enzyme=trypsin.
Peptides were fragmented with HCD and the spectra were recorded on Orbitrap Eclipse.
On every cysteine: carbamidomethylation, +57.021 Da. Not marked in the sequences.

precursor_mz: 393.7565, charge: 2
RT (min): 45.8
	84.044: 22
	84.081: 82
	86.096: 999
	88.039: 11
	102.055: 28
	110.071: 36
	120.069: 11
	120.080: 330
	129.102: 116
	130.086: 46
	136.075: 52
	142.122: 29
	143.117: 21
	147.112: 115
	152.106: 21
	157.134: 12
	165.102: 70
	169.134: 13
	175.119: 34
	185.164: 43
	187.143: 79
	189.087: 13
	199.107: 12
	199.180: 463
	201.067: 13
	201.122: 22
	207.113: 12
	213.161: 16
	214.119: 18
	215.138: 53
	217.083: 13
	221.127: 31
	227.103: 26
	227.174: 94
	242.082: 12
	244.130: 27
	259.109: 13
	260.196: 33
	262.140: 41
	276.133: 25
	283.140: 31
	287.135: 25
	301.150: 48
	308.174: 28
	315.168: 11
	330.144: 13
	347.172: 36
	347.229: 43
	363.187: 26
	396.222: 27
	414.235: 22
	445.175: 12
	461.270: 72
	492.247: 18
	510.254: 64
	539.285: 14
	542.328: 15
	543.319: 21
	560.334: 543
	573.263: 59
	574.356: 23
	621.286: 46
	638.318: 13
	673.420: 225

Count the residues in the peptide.
Residues: 7.

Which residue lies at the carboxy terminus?
The residue is lysine (K).

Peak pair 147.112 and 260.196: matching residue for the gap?
With a residue mass of 113.084, leucine or isoleucine (L/I) matches the gap of 113.084.

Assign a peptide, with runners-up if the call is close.
1) IIVNSLK	firm

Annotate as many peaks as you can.
imm. K-NH3 (84.081) | imm. L/I (86.096) | y1-H2O (129.102) | y1-NH3 (130.086) | y1 (147.112) | int(IV-CO) (185.164) | a2 (199.180) | int(SL) (201.122) | int(IV) (213.161) | int(VN) (214.119) | b2 (227.174) | y2 (260.196) | int(VNS-H2O) (283.140) | int(VNS) (301.150) | y3 (347.229) | int(IVNS) (414.235) | y4 (461.270) | y5-H2O (542.328) | y5 (560.334) | y6 (673.420)

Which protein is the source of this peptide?
Acid ceramidase (Asah1, A0A9J7EZ11), residues 130 to 136; the same sequence is also encoded elsewhere (other genes: 3).

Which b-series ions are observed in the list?
b2.

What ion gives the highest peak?
Identity of m/z 86.096: imm. L/I - the immonium ion of leucine or isoleucine.

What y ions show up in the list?
y1, y2, y3, y4, y5 and y6.